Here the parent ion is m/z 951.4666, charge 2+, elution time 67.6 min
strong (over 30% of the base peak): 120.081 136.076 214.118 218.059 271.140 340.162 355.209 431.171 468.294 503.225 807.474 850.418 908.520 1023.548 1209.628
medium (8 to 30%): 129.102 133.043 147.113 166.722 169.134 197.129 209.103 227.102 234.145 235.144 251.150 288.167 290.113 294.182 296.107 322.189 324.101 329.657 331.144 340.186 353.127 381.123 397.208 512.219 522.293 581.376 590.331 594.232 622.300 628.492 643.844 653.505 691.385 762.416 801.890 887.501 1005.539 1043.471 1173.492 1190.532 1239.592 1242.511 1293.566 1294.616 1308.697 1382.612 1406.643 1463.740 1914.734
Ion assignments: 129.102: y1-H2O | 133.043: imm(C(cam)) | 136.076: imm(Y) | 147.113: y1 | 209.103: int(HA) | 214.118: b2 | 218.059: int(GC[+57.0215]) | 227.102: int(PE) | 251.150: int(LH) | 271.140: b3 | 296.107: int(C[+57.0215]Y-CO) | 322.189: int(LHA) | 324.101: int(C[+57.0215]Y) | 331.144: int(IGC[+57.0215]) | 340.186: int(PEI) | 355.209: y3 | 381.123: int(GC[+57.0215]Y) | 431.171: b4 | 468.294: y4 | 581.376: y5 | 590.331: int(PEILH) | 594.232: b5 | 807.474: y7 | 908.520: y8 | 1005.539: y9-H2O | 1023.548: y9 | 1209.628: y10 | 1308.697: y11
First choice: [+43.0058]-GIGC[+57.0215]YVWDTPEILHAK
Match confidence: confident, 99%
Lower-ranked matches: nothing close
Error: +2.4 ppm; Intensity explained: 57%; Bonds covered: 12 of 15; Taxon: Homo sapiens; Observed mass: 1900.919 Da; Order taken from the database: G1-I2, P10-E11, H14-A15

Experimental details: The sample analysed here came from Homo sapiens. Recorded for this sample: clinical group: histologically normal; time: adult; material: esophagus; extract: basic reversed-phase peptide fractionation; method: basic reversed-phase fractionation, LTQ Orbitrap Velos; fraction: 14. Peptides were generated by digestion with trypsin. Spectra were acquired by HCD fragmentation.